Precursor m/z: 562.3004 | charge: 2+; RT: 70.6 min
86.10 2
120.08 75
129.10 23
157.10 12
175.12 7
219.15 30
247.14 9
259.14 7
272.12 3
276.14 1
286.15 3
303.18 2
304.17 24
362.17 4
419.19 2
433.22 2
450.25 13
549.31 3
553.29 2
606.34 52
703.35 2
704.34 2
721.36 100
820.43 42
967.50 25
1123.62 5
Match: GVFVDGVFQR 0.99
Modified residues: none; Molecular formula: C52H78N14O14; Calculated mass: 1122.5822 Da; Bonds covered: 8 of 9; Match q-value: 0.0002; Observed mass: 1122.586 Da
Interpreted peaks: 120.08 (imm. F) | 129.10 (a2+) | 157.10 (b2+) | 175.12 (y1+) | 219.15 (VF-CO internal) | 247.14 (VF internal) | 272.12 (VDG internal) | 276.14 (FQ internal) | 303.18 (y2+) | 304.17 (b3+) | 362.17 (FVD internal) | 419.19 (FVDG internal) | 433.22 (y3-NH3+) | 450.25 (y3+) | 549.31 (y4+) | 553.29 (precursor-H2O++) | 606.34 (y5+) | 703.35 (y6-H2O+) | 704.34 (y6-NH3+) | 721.36 (y6+) | 820.43 (y7+) | 967.50 (y8+)

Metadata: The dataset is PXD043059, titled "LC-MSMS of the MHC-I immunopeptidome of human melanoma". The sample was sourced from Homo sapiens. Recorded for this sample: extract: MHC class I immunoprecipitated peptides. Digestion enzyme: none used. The mass spectrometer used for acquisition was orbitrap.